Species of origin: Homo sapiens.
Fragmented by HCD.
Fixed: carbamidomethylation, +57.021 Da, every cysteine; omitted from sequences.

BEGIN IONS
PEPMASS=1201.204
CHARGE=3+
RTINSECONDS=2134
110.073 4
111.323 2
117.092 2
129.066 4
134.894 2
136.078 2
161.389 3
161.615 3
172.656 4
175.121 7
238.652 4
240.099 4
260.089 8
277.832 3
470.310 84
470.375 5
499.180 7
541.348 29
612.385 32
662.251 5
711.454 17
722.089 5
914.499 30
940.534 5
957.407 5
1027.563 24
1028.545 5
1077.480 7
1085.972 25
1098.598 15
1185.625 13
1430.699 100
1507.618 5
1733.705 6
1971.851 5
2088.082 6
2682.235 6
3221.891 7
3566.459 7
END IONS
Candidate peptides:
1) EDEYLEIQGITREQSGDYECSASNDVAAPVVR with an M+1 precursor | 50%
2) EDEYLEIQGITREQ(deam)SGDYECSASNDVAAPVVR | 25%
3) EDEYLEIQ(deam)GITREQSGDYECSASNDVAAPVVR | 5%
4) something unlisted | 20%
Taxon: Homo sapiens
Peak identities under the best match: 175.121 (y1); 470.310 (y4); 541.348 (y5); 612.385 (y6); 711.454 (y7); 940.534 (y9); 1027.563 (y10); 1098.598 (y11); 1185.625 (y12); 1077.480 (b9); 1430.699 (b12-NH3); 260.089 (SGD internal); 136.078 (imm(Y))